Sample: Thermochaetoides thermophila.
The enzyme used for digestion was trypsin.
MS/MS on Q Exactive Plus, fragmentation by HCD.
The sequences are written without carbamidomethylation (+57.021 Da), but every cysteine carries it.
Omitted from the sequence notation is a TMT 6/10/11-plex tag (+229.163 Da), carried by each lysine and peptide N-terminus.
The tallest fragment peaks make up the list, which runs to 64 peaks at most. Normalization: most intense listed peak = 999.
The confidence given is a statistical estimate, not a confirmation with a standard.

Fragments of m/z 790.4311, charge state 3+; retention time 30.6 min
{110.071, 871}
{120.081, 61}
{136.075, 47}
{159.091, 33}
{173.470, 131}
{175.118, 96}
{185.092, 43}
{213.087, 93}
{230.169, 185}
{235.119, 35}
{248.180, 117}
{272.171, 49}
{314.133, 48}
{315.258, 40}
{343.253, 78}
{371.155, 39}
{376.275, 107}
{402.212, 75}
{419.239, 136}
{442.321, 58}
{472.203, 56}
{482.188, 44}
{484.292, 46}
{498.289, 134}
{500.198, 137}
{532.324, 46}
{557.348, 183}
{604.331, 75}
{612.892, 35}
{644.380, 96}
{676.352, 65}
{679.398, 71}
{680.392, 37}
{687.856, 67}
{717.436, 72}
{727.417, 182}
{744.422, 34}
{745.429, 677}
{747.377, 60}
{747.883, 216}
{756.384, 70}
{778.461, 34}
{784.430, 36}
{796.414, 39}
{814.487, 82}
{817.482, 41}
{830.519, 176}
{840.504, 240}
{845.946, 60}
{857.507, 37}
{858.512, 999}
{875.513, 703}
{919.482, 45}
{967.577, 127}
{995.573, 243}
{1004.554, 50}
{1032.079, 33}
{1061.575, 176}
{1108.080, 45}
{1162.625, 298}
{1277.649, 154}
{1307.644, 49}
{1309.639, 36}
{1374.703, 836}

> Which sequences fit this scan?
IVDSTLHPDTGEPVFLPFR (prob. 0.90)

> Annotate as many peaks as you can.
y1 at 175.118; y3 at 419.239; y4 at 532.324; y5 at 679.398; y6 at 778.461; y7 at 875.513; y8 at 1004.554; y9 at 1061.575; y10 at 1162.625; y11 at 1277.649; y12 at 1374.703; y12^2+ at 687.856; y13^2+ at 756.384; b1 at 343.253; b2 at 442.321; b3 at 557.348; b4 at 644.380; b5 at 745.429; b6 at 858.512; b7 at 995.573; b7^2+ at 498.289; b9^2+ at 604.331; b12^2+ at 747.883; b13^2+ at 796.414; b14^2+ at 845.946; b15^2+ at 919.482; y3-NH3 at 402.212; y13-H2O^2+ at 747.377; b5-H2O at 727.417; b6-H2O at 840.504; a1 at 315.258; a5 at 717.436; a6 at 830.519; a7 at 967.577; prec-H2O^3+ at 784.430; internal PD-CO at 185.092; internal PD at 213.087; internal HP at 235.119; internal PDT at 314.133; internal PDTG at 371.155; internal PDTGE at 500.198; immonium H at 110.071; immonium F at 120.081; whole tag at 230.169